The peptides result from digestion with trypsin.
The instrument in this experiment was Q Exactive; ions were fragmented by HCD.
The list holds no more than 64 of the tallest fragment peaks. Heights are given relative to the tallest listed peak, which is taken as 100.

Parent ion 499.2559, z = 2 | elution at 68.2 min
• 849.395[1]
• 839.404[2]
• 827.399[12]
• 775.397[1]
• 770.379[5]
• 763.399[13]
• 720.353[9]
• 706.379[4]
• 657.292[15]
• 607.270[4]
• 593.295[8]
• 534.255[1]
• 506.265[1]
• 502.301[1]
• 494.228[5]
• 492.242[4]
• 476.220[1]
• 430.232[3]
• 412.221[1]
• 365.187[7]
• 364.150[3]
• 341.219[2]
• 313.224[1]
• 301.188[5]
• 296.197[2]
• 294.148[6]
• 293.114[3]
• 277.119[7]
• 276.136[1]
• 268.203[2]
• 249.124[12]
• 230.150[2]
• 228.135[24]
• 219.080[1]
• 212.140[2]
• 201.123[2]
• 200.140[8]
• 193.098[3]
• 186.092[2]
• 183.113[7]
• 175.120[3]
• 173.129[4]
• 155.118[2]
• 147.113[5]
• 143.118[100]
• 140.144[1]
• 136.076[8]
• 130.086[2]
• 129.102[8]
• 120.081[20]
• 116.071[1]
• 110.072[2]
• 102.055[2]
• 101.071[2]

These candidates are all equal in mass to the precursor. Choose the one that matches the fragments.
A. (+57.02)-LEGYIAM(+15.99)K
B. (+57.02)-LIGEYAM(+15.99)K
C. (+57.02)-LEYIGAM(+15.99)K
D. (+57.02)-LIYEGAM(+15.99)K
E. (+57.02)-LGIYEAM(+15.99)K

E, (+57.02)-LGIYEAM(+15.99)K. Matches among the b and y ions: 4 for A, 6 for B, 4 for C, 4 for D and 9 for E.

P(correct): 90%
Peak identities:
ion	m/z
imm. E	102.055
y1-H2O	129.102
y1-NH3	130.086
imm. Y	136.076
a1	143.118
y1	147.113
a2	200.140
internal AM(+15.99)	219.080
b2	228.135
y2-CH4SO	230.150
y2-H2O	276.136
y2-NH3	277.119
internal YE	293.114
y2	294.148
y3-CH4SO	301.188
a3	313.224
b3	341.219
internal YEA	364.150
y3	365.187
y4-CH4SO	430.232
y4-H2O	476.220
y4	494.228
y5-CH4SO	593.295
y5	657.292
y6-CH4SO	706.379
y7-CH4SO	763.399
y6	770.379
y7	827.399